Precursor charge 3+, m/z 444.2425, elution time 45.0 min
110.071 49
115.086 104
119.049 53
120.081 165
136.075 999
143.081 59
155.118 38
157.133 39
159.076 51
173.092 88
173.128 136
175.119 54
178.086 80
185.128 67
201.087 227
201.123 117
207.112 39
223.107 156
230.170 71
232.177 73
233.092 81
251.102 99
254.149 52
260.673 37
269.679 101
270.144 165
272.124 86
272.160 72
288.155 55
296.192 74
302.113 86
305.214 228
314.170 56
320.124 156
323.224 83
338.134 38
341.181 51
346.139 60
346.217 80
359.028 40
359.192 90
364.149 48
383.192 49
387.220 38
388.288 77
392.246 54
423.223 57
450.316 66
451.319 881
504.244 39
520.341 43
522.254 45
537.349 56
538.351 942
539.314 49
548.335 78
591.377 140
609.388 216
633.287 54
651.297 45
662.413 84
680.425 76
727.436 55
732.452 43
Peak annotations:
mz,ion
451.32,y1 +K(tmtpro)
538.35,y2 +S
269.68,y2^2+
609.39,y3 +A
680.43,y4 +A
251.10,b2 +YS
338.13,b3 +S
522.25,b5 +LA
651.30,b6 +E
520.34,y2-H2O
260.67,y2-H2O^2+
591.38,y3-H2O
296.19,y3-H2O^2+
662.41,y4-H2O
233.09,b2-H2O
320.12,b3-H2O
504.24,b5-H2O
633.29,b6-H2O
223.11,a2
115.09,int AA-CO
143.08,int AA
157.13,int LA-CO
159.08,int AS
173.09,int AE-CO
173.13,int SL-CO
185.13,int LA
201.09,int AE
201.12,int SL
254.15,int SLA-H2O
270.14,int SSL-H2O
272.12,int AEA
272.16,int SLA
288.16,int SSL
314.17,int LAE
359.19,int SSLA
136.08,Imm-Y
305.21,tag ion
Candidate: YSSLAEAASK(tmtpro)
Match probability: 99%
Could also be: none in contention
Modified residues: a TMTpro tag on K10 | Elemental formula: C52[13C]7H96N12[15N]2O20 | Monoisotopic mass: 1329.7101 Da | Precursor mass error: -3.3 ppm | Share of listed intensity explained: 78% | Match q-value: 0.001 | From protein: Carbonic anhydrase 1 (CA1, P00915) | Measured neutral mass: 1329.706 Da | Stretches of unproven order: Y1-S2, L4-A5

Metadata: Origin (species): Homo sapiens. Cleavage enzyme: trypsin. Acquired on Orbitrap Exploris 480 with HCD.